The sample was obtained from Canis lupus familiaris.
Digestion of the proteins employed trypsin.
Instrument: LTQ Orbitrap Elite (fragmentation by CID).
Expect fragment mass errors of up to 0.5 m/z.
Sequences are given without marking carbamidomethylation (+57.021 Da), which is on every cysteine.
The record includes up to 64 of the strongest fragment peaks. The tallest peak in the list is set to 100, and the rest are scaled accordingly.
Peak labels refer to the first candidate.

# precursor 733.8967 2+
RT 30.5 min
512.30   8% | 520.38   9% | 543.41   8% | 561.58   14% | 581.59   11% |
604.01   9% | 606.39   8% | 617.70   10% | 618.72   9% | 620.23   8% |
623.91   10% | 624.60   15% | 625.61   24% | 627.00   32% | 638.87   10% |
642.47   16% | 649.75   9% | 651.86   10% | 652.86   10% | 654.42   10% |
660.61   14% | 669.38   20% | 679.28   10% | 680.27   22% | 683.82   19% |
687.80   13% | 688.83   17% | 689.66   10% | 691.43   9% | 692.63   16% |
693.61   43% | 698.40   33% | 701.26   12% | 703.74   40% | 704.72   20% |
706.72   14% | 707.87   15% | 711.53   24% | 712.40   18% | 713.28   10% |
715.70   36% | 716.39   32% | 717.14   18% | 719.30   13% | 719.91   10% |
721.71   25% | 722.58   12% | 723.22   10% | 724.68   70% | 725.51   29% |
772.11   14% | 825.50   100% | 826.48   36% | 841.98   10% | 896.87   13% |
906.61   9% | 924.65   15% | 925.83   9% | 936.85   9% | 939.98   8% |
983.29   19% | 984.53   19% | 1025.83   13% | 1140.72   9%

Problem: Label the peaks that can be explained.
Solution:
825.50,y7
924.65,y8 +V
627.00,y11^2+ +INT
543.41,b5
642.47,b6 +V
724.68,prec-H2O^2+
826.48,y7 iso1
925.83,y8 iso1

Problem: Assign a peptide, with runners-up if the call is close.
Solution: TIINTVPEVHSEK (0.98)

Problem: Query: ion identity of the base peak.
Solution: That's y7 at m/z 825.50, in other words the last 7 residues (PEVHSEK), charge 1+.

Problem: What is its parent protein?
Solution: Semaphorin-4D (SEMA4D, A0A8C0PKB4), residues 955 to 967.

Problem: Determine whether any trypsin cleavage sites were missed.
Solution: Missed cleavages: none.